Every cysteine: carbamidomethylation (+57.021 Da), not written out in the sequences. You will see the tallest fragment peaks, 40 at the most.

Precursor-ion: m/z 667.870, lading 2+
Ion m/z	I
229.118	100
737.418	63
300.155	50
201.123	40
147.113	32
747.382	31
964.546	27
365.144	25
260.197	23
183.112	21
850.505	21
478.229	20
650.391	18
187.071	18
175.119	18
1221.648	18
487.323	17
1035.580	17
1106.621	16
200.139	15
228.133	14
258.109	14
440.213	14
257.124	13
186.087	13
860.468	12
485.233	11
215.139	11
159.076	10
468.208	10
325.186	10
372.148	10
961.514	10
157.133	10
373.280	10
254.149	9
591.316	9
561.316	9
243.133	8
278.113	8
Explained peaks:
147.113  y1
260.197  y2
373.280  y3
487.323  y4
650.391  y5
737.418  y6
850.505  y7
964.546  y8
1035.580  y9
1106.621  y10
1221.648  y11
229.118  b2
300.155  b3
485.233  b5
468.208  b5-NH3
201.123  a2
159.076  int. DA-CO
186.087  int. AN
187.071  int. DA
200.139  int. NI-CO
228.133  int. NI
257.124  int. AAN
258.109  int. DAA
278.113  int. YN
365.144  int. SYN
372.148  int. DAAN
478.229  int. NISY
Assignment: IDAANISYNLLK (confidence 99%)
Modified residues: none
Molecular formula: C60H99N15O19
Share of listed intensity explained: 79%
Backbone bonds with an ion: 11 of 11
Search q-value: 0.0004
Measured neutral mass: 1333.725 Da
Order not fixed by the main ion series: none

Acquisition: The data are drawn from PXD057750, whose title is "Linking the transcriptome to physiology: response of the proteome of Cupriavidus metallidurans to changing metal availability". Sample from Cupriavidus metallidurans CH34. Recorded for this sample: medium: Tris-buffered mineral salt medium with sodium gluconate. Peptides were produced with trypsin as the protease. Peptides were fragmented with HCD and the spectra were recorded on Orbitrap Exploris 480.